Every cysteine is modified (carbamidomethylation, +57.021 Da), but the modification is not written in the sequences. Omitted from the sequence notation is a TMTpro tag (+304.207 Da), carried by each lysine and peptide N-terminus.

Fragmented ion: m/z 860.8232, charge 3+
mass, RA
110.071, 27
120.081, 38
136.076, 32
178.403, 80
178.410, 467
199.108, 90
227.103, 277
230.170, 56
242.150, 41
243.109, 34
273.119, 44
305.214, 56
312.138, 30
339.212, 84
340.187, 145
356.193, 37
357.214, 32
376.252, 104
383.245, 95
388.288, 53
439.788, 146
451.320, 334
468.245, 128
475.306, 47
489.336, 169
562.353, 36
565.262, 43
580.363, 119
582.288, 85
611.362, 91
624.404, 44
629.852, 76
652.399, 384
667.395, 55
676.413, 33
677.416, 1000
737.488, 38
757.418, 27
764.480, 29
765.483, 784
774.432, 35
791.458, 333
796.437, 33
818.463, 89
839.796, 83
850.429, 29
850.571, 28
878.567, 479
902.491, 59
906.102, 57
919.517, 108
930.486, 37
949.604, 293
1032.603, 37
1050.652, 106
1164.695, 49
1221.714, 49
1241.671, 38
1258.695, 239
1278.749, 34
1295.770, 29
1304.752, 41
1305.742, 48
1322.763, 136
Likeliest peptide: ALYLIATNGTPELQNPEK
ID confidence: 99%
Modified residues: only the fixed ones
Intensity explained: 78%
Bond coverage: 16 of 17
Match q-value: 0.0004
Ion assignments: 136.076 is imm(Y) | 199.108 is int. TP | 227.103 is int. PE | 242.150 is int. LQ | 243.109 is int. QN | 273.119 is int. TNG | 305.214 is cleaved tag | 339.212 is y3++ | 340.187 is int. PEL | 356.193 is int. LQN | 376.252 is b1 | 451.320 is y1 | 468.245 is int. PELQ | 489.336 is b2 | 562.353 is y2-H2O | 580.363 is y2 | 582.288 is int. PELQN | 624.404 is a3 | 629.852 is y8++ | 652.399 is b3 | 677.416 is y3 | 737.488 is a4 | 765.483 is b4 | 774.432 is y4-NH3 | 791.458 is y4 | 850.571 is a5 | 878.567 is b5 | 902.491 is y5-NH3 | 919.517 is y5 | 949.604 is b6 | 1032.603 is y6 | 1050.652 is b7 | 1164.695 is b8 | 1221.714 is b9 | 1241.671 is y8-NH3 | 1258.695 is y8 | 1304.752 is b10-H2O | 1305.742 is b10-NH3 | 1322.763 is b10

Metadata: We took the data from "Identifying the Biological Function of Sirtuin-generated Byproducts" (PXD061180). The specimen is from Homo sapiens. The peptides come from proteins digested with trypsin. Data were collected with HCD fragmentation on Orbitrap Fusion Lumos.